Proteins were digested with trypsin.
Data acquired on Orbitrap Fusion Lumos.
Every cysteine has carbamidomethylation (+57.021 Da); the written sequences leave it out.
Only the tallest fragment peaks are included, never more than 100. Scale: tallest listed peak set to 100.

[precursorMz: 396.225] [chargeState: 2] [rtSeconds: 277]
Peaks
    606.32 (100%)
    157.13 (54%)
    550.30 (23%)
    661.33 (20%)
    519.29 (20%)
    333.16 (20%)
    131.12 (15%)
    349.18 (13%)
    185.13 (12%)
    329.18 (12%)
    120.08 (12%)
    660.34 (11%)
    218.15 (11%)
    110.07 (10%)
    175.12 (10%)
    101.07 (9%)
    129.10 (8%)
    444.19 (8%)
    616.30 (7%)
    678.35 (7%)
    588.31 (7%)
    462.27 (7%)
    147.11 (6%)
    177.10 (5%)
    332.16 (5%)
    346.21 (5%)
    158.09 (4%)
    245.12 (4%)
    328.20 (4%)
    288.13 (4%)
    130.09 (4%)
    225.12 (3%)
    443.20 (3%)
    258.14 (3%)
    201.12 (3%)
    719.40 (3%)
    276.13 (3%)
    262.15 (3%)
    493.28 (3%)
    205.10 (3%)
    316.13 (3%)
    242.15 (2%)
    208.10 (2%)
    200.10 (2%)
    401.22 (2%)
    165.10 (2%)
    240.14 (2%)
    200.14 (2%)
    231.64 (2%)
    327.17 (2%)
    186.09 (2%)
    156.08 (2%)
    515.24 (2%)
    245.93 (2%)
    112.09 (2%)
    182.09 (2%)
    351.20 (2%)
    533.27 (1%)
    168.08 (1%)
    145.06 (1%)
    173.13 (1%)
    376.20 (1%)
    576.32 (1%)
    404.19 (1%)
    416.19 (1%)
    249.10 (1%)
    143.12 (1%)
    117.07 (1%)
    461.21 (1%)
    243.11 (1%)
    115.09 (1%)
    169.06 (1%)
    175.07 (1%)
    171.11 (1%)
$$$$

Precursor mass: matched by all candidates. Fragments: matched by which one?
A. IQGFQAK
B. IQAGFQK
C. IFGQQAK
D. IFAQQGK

A = IQGFQAK. Matched b and y ion counts: 7 for A, 5 for B, 4 for C and 3 for D.

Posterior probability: 0.99
Fragment annotation:
550.30	y5
661.33	y6-NH3
333.16	int(QGF)
329.18	y3-NH3
120.08	immonium F
218.15	y2
101.07	immonium Q
129.10	y1-H2O
678.35	y6
147.11	y1
346.21	y3
328.20	y3-H2O
130.09	y1-NH3
225.12	b2-NH3
201.12	y2-NH3
493.28	y4
242.15	b2
200.14	y2-H2O
533.27	y5-NH3
404.19	int(GFQA)
461.21	int(QGFQ)
Further peaks fit a co-eluting peptide: ALSGLSSR, 2+, precursor 395.72. Ions: y1 175.12, b2 185.13, y2 262.15, y3 349.18, y4 462.27, y5 519.29, y6 606.32